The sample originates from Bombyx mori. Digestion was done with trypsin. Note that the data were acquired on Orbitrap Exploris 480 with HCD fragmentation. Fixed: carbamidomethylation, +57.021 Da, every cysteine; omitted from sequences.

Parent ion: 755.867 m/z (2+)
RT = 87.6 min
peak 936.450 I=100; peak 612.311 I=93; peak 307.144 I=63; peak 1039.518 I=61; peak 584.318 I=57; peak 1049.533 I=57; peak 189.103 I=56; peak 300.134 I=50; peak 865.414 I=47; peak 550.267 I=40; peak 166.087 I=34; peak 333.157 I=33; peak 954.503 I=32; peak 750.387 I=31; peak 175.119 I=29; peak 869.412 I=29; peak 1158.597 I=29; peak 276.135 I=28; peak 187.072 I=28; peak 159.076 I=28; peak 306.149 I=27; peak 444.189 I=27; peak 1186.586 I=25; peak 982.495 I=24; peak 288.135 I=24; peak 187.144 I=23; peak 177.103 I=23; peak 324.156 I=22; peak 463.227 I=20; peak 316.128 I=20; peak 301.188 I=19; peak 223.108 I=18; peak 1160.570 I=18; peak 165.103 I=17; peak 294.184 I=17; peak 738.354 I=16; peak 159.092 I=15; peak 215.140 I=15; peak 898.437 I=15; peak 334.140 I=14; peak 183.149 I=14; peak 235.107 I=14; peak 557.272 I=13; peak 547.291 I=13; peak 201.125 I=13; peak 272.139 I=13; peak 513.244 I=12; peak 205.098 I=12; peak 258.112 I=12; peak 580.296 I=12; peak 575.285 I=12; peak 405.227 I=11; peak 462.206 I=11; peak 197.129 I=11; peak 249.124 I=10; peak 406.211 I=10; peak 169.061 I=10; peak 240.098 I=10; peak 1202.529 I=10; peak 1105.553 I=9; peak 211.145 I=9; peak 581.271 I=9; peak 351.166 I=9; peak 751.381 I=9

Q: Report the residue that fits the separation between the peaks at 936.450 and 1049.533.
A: Delta = 113.083; match: leucine or isoleucine (L/I) (residue mass 113.084).

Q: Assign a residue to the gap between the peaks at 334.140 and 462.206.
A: Gap of 128.066 observed, consistent with residue mass 128.059 for glutamine (Q).

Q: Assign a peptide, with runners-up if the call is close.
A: EGFQLADSLSGVCK (almost certain)

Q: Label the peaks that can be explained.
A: 307.144 y2; 406.211 y3; 550.267 y5; 750.387 y7; 865.414 y8; 936.450 y9; 1049.533 y10; 187.072 b2; 334.140 b3; 462.206 b4; 575.285 b5; 1160.570 y11-NH3; 580.296 y11-H2O(2+); 169.061 b2-H2O; 316.128 b3-H2O; 444.189 b4-H2O; 557.272 b5-H2O; 1186.586 b12-H2O; 159.076 a2; 306.149 a3; 547.291 a5; 333.157 GFQ internal

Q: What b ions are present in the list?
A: b2, b3, b4 and b5.